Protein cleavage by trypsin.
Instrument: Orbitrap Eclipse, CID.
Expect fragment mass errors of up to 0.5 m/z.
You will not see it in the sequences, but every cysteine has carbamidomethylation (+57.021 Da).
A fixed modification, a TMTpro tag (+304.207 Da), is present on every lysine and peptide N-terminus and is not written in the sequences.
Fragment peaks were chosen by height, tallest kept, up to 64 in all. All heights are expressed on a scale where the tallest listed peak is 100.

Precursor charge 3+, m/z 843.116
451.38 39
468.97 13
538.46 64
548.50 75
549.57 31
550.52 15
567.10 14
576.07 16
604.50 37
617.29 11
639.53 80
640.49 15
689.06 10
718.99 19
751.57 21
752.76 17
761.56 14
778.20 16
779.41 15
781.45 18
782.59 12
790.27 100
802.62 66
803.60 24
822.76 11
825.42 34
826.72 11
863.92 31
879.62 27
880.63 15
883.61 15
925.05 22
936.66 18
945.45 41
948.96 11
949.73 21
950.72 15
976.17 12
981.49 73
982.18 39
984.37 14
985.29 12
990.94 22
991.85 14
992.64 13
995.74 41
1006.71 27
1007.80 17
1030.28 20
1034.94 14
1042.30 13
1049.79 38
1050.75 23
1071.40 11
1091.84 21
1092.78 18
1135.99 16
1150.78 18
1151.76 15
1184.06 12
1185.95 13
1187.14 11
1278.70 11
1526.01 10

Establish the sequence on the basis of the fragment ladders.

Neutral precursor mass: 2526.326 Da, from m/z 843.116 at charge 3+.

y ladder from the C-terminus, baseline water + proton = 19.018:
y1 451.38: +432.36 = K(+304.21)
y2 538.46: +87.08 = S
y3 639.53: +101.07 = T
y4 802.62: +163.09 = Y
y5 949.73: +147.11 = F
y6 1006.71: +56.98 = G
Last y -> MH+ (whole peptide): 1520.62 = residues left unassigned

b series, read from the N-terminus, starting from a proton (1.007):
b ion 604.50: +603.49 = a gap consistent with L/I + W, after taking off the terminal +304.21
b ion 751.57: +147.07 = F
b ion 879.62: +128.05 = Q
b ion 936.66: +57.04 = G
b ion 1049.79: +113.13 = L/I
b ion 1150.78: +100.99 = T
b ion 1278.70: +127.92 = Q

From b 1278.70, y 1006.71 and the neutral mass: 242.93 = a gap consistent with D + Q, or E + N, or G + W, or R + S

From these steps alone: <603.49>FQGLTQ<242.93>GFYTSK. Any L could be I.

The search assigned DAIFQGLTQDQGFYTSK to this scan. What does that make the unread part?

- (tmtpro)-DAI: calculated 603.355, observed 603.49
- DQ: calculated 243.086, observed 242.93
The peptide's calculated mass is 2526.325 Da.

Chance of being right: 99%
Ions assigned: 790.27 -> b12 2+, 639.53 -> y3, 802.62 -> y4, 538.46 -> y2, 995.74 -> b15 2+, 945.45 -> b14 2+, 451.38 -> y1, 1049.79 -> b7, 604.50 -> b3, 825.42 -> y12 2+, 863.92 -> b13 2+, 879.62 -> b5, 1006.71 -> y6, 803.60 -> y4 isotope, 1050.75 -> b7 isotope, 949.73 -> y5, 751.57 -> b4, 1030.28 -> b16-H2O 2+, 1150.78 -> b8, 936.66 -> b6, 1007.80 -> y6 isotope, 576.07 -> b8 2+, 1151.76 -> b8 isotope, 640.49 -> y3 isotope, 880.63 -> b5 isotope, 950.72 -> y5 isotope, 761.56 -> b11 2+, 567.10 -> b8-H2O 2+, 1278.70 -> b9